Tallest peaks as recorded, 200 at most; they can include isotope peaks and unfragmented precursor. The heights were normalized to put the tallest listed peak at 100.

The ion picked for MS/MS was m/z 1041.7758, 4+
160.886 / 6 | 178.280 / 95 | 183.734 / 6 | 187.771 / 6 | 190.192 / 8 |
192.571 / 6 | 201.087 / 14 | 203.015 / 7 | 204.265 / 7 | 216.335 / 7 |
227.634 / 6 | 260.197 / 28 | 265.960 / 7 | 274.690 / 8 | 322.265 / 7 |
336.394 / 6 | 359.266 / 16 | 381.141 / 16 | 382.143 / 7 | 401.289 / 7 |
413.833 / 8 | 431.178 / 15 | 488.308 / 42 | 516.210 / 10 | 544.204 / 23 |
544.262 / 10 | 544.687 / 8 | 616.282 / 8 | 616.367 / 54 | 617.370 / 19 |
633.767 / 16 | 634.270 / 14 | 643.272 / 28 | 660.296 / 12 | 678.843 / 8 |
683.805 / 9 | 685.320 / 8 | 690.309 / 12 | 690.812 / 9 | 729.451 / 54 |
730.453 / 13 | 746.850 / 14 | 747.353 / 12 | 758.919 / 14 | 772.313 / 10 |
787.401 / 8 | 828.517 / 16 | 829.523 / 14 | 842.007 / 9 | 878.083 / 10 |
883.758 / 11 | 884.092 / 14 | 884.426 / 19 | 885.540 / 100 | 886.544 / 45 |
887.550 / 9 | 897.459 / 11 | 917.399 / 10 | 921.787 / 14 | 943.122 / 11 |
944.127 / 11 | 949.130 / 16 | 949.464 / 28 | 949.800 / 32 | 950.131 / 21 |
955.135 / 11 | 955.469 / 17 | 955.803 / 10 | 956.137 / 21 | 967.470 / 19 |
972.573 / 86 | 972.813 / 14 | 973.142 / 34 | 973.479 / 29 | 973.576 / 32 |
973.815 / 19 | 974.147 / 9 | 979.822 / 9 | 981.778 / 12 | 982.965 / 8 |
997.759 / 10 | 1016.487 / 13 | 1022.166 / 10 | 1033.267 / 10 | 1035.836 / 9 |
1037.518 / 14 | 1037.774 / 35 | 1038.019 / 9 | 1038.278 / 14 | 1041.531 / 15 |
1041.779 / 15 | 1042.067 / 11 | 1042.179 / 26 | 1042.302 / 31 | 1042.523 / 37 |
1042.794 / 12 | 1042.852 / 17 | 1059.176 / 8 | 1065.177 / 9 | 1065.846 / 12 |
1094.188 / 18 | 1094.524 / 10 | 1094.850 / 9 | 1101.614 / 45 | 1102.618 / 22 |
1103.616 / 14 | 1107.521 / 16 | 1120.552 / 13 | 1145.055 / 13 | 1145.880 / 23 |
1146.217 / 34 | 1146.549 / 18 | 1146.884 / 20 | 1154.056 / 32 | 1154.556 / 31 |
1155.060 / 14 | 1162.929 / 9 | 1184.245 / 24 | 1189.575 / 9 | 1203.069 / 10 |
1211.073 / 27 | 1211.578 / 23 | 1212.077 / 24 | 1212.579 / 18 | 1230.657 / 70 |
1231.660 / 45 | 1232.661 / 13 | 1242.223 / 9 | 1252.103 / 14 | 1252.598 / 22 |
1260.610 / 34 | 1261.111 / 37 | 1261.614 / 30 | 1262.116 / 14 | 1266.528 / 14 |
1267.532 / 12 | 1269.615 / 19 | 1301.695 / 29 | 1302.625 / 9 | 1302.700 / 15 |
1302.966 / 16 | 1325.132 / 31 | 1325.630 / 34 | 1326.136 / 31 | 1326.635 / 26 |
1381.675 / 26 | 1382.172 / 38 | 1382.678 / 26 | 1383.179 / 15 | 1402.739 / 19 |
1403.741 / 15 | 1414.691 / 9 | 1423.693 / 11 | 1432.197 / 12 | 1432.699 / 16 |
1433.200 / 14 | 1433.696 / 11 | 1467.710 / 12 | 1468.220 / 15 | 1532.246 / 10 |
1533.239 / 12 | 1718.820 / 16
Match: QPGDYVEQGEYLLELETDKVNVELTAEESGVLQEVLK, 0.99
Molecular formula: C183H291N43O67; Theoretical neutral mass: 4163.0685 Da; Bonds covered: 19 of 36; From protein: Dihydrolipoyllysine-residue succinyltransferase component of 2-oxoglutarate dehydrogenase complex (odhB, P16263); Protein's organism: Bacillus subtilis
Fragment assignments: 201.09 int(AE) | 260.20 y2 | 359.27 y3 | 381.14 b4-17 | 382.14 b4-17+i | 431.18 int(TAEE) | 488.31 y4 | 544.20 b5-17 | 616.37 y5 | 617.37 y5+i | 643.27 b6-17 | 660.30 b6 | 729.45 y6 | 730.45 y6+i | 772.31 b7-17 | 828.52 y7 | 829.52 y7+i | 885.54 y8 | 886.54 y8+i | 887.55 y8+2i | 917.40 b8 | 972.57 y9 | 1037.52 parent-17(4+) | 1037.77 parent-17(4+)+i | 1038.02 parent-17(4+)+2i | 1038.28 parent-17(4+)+3i | 1041.78 parent(4+) | 1101.61 y10 | 1102.62 y10+i | 1103.62 y10+2i | 1145.06 b20-18(2+) | 1154.06 b20(2+) | 1154.56 b20(2+)+i | 1155.06 b20(2+)+2i | 1211.07 b21(2+) | 1211.58 b21(2+)+i | 1212.08 b21(2+)+2i | 1212.58 b21(2+)+3i | 1230.66 y11 | 1231.66 y11+i | 1232.66 y11+2i | 1252.10 b22-17(2+) | 1252.60 b22-17(2+)+i | 1260.61 b22(2+) | 1261.11 b22(2+)+i | 1261.61 b22(2+)+2i | 1262.12 b22(2+)+3i | 1266.53 b11 | 1267.53 b11+i | 1301.70 y12 | 1302.70 y12+i | 1325.13 b23(2+) | 1325.63 b23(2+)+i | 1326.14 b23(2+)+2i | 1326.64 b23(2+)+3i | 1381.68 b24(2+) | 1382.17 b24(2+)+i | 1382.68 b24(2+)+2i | 1383.18 b24(2+)+3i | 1402.74 y13 | 1403.74 y13+i | 1423.69 b25-17(2+) | 1432.20 b25(2+) | 1432.70 b25(2+)+i | 1433.20 b25(2+)+2i | 1433.70 b25(2+)+3i | 1467.71 b26(2+) | 1468.22 b26(2+)+i | 1532.25 b27(2+)

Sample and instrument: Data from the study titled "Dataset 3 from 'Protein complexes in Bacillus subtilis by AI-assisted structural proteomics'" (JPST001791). Organism: Bacillus subtilis subsp. subtilis str. 168. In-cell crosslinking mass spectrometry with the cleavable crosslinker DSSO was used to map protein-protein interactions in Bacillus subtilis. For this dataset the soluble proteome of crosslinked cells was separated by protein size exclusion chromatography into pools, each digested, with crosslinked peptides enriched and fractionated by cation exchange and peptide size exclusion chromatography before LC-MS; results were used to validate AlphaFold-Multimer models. Recorded for this sample: strain: 168; material: cells, soluble proteome; treatment: in-cell crosslinking with DSSO; extract: crosslinked peptides enriched by cation exchange and size exclusion chromatography. Digestion of the proteins employed trypsin. Data acquired on Orbitrap Fusion Lumos.